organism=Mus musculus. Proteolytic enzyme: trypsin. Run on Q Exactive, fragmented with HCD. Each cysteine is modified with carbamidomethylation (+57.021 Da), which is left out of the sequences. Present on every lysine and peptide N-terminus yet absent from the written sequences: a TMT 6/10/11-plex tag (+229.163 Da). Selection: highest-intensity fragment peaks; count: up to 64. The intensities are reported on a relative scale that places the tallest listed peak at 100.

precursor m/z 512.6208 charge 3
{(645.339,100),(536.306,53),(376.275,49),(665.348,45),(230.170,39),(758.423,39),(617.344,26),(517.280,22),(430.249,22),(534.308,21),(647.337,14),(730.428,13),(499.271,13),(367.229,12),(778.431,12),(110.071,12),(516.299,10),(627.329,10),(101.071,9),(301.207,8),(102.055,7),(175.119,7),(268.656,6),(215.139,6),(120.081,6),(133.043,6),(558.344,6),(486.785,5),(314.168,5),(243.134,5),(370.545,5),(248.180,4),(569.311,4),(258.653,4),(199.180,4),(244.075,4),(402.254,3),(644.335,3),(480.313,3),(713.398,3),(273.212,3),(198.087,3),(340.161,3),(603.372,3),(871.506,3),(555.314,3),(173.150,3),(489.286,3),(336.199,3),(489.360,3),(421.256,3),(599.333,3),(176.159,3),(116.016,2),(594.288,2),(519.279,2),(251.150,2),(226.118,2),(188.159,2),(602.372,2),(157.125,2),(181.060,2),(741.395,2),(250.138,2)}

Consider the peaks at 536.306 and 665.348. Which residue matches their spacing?
The separation is 129.042, consistent with glutamate (E) at residue mass 129.043.

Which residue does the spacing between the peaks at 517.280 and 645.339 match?
Gap: 128.059 | Match: glutamine (Q) | Residue mass: 128.059

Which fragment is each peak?
y_1 = 376.275; y_2 = 536.306; y_2(2+) = 268.656; y_3 = 665.348; y_4 = 778.431; b_1 = 301.207; b_2 = 430.249; b_3 = 517.280; b_4 = 645.339; b_5 = 758.423; b_6 = 871.506; y_2-NH3 = 519.279; y_3-H2O = 647.337; b_3-H2O = 499.271; b_4-H2O = 627.329; b_5-NH3 = 741.395; a_1 = 273.212; a_2 = 402.254; a_3 = 489.286; a_4 = 617.344; a_5 = 730.428; LE-CO internal = 215.139; LE internal = 243.134; immonium Q = 101.071; immonium E = 102.055; immonium C(cam) = 133.043; whole tag = 230.170

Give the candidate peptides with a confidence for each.
AESQLLECK (near certain, 99%)

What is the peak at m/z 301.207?
The ion observed at m/z 301.207 is b_1. It represents the first residue (A), charge 1+.